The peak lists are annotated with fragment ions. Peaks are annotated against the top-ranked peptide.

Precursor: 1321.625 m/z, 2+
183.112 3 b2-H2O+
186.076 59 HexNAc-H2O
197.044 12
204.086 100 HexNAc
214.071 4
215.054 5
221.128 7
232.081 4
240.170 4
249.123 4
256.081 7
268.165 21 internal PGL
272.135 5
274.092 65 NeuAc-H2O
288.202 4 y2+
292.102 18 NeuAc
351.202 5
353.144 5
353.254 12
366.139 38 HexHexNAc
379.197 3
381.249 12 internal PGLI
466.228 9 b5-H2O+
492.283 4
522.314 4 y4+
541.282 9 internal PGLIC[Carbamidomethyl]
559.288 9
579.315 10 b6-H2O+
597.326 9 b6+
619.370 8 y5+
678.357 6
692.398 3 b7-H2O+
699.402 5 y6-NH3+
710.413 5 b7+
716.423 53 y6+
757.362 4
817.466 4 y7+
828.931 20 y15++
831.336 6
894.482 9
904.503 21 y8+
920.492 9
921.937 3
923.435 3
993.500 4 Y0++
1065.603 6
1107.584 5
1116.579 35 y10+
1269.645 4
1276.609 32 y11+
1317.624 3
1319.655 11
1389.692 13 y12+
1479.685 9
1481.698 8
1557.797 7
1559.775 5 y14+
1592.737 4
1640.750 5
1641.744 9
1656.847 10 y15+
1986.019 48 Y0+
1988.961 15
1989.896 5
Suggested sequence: LSEPGLIC[Carbamidomethyl]PDSTPPPHLR + O-linked sugar of composition HexNAc1Hex1NeuAc1 (+656.228 Da) (site open)
Probability: 0.90

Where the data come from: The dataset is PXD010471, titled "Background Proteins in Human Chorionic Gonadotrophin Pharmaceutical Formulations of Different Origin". Taxon: Homo sapiens. Protease used: trypsin. Which instrument and fragmentation? Q Exactive and HCD.